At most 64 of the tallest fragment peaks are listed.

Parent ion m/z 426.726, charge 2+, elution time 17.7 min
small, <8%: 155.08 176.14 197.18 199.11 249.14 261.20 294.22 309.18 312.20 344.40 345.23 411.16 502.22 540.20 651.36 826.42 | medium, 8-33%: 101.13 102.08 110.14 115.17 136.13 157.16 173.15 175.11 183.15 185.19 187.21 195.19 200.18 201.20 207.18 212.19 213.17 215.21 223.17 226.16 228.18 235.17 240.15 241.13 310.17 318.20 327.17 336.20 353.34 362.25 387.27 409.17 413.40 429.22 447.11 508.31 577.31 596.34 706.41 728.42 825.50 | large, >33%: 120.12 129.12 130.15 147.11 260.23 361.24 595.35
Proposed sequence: EQSFTIK
Certainty: 0.90
Formula: C38H61N9O13
Theoretical neutral mass: 851.4389 Da
Backbone bonds with an ion: 5 of 6
Order taken from the database: E1-Q2
Ions assigned: 102.08: a1 | 120.12: F immonium | 129.12: y1-H2O | 147.11: y1 | 240.15: b2-H2O | 260.23: y2 | 327.17: b3-H2O | 345.23: b3 | 361.24: y3 | 508.31: y4 | 577.31: y5-H2O | 595.35: y5 | 596.34: y5 M+1 | 706.41: b6 or y6-NH3

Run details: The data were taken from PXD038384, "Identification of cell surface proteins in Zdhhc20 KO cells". The sample analysed here came from Mus musculus. Cell surface proteins biotinylated with Sulfo-NHS-SS-biotin and enriched, then digested; about 1 µg loaded on Evotips and separated on an Evosep One (15 cm column, 44 min) coupled to an Orbitrap Fusion Lumos, positive mode, with ion trap CID MS2. Cleavage enzyme: trypsin. MS instrument: Orbitrap Fusion Lumos | fragmentation: HCD. Fragment masses are of low resolution, good to about 0.5 m/z.